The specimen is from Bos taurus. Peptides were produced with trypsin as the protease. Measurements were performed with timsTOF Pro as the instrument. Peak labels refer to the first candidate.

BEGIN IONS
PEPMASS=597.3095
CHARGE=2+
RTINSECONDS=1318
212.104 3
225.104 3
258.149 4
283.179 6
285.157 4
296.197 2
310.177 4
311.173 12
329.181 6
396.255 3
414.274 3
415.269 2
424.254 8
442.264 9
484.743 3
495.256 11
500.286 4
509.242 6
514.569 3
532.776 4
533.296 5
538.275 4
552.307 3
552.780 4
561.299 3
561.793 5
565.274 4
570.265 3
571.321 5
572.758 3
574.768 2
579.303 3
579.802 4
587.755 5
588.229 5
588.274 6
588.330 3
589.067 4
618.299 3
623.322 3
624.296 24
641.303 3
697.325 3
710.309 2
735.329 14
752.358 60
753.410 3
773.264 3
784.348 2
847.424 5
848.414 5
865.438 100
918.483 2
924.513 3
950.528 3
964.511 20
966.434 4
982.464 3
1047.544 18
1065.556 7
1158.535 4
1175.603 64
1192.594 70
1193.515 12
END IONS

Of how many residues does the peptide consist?
Its length is 11 residues.

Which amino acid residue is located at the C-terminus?
Lysine (K)

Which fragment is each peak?
865.438 y(7), 752.358 y(6), 624.296 y(5), 964.511 y(8), 1047.544 y(9)-H2O, 735.329 y(6)-NH3, 311.173 b(4)-H2O, 495.256 y(4), 442.264 b(5), 424.254 b(5)-H2O, 1065.556 y(9), 329.181 b(4), 847.424 y(7)-H2O, 848.414 y(7)-NH3, 561.793 y(10)++, 552.780 y(10)-H2O++, 310.177 y(2), 552.307 b(6)-H2O, 212.104 b(3)-H2O, 414.274 a(5)

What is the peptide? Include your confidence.
AGTVLQEANYK
How sure: 99%

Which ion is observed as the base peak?
The peak at m/z 865.438 is the ion y(7), which here means the last 7 residues (LQEANYK), charge 1+.

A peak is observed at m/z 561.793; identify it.
The peak at m/z 561.793 belongs to y(10)++, i.e. the last 10 residues (GTVLQEANYK), charge 2+.

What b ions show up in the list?
b4 and b5.